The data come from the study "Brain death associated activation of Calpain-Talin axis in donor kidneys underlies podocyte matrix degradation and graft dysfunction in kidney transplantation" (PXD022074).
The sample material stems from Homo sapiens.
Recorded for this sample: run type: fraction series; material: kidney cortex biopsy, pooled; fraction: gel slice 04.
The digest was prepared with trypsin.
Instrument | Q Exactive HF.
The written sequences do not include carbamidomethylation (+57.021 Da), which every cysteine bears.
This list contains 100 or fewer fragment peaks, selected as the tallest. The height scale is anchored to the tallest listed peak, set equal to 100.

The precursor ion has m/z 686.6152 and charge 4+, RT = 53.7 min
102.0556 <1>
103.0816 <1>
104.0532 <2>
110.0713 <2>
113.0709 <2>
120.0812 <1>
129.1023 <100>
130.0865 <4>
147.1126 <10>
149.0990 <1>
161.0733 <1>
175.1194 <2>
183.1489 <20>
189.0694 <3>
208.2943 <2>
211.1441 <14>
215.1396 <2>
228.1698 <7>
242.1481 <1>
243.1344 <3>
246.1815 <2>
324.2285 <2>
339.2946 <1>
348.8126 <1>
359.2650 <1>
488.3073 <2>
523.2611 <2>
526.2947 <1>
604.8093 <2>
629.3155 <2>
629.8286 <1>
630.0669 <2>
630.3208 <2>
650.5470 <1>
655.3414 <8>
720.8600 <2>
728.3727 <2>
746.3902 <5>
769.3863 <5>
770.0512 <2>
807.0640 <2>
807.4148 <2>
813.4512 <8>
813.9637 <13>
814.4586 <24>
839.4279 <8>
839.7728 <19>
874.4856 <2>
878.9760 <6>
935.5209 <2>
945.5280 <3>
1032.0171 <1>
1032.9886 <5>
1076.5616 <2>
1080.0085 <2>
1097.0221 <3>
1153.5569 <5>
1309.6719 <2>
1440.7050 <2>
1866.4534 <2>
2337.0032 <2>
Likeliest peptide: VKPLLQVSRQEEEMMAKEEELVK
Estimated probability: 99%
Also possible: none in contention
Mods: none; Chemical formula: C118H203N31O39S2; Mass error: +0.8 ppm; Explained intensity: 54%; Bonds covered: 12 of 22; From protein: Myosin-9 (MYH9, P35579); Position in protein: 834-856; Species: Homo sapiens; Precursor neutral mass: 2742.432 Da
What each peak is: 102.0556 [imm. E], 104.0532 [imm. M], 129.1023 [y1-H2O+], 130.0865 [y1-NH3+], 147.1126 [y1+], 211.1441 [b2-NH3+], 228.1698 [b2+], 246.1815 [y2+], 324.2285 [int PLL], 359.2650 [y3+], 488.3073 [y4+], 728.3727 [y6-H2O+], 746.3902 [y6+], 769.3863 [y19+++], 839.4279 [y21+++], 874.4856 [y7+], 945.5280 [y8+], 1032.9886 [y17++], 1076.5616 [y9+], 1097.0221 [y18++], 1153.5569 [y19++]